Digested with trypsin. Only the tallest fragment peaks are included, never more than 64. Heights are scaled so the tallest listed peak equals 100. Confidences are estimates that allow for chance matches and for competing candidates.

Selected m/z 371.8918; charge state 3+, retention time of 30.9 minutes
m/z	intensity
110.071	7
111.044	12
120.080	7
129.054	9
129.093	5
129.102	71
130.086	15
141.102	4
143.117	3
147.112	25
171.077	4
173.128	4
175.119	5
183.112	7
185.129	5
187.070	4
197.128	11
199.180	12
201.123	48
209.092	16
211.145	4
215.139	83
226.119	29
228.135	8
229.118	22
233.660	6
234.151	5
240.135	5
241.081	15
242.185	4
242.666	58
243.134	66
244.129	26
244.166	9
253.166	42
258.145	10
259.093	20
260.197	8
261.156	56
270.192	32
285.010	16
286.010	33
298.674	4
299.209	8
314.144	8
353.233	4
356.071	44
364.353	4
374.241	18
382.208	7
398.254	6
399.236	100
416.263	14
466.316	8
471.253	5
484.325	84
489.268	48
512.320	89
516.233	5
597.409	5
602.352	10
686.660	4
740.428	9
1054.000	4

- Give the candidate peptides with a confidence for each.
  LREILDLNK (99%)

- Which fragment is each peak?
  y1 147.11, y2 261.16, y3 374.24, y4 489.27, y5 602.35, b2 270.19, b3 399.24, b4 512.32, b6 740.43, y1-H2O 129.10, y1-NH3 130.09, y2-NH3 244.13, y4-H2O 471.25, b2-NH3 253.17, b3-NH3 382.21, a4 484.33

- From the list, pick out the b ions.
  b2, b3, b4 and b6.

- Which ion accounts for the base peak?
  That peak, m/z 399.236, is b3: the first 3 residues (LRE), charge 1+.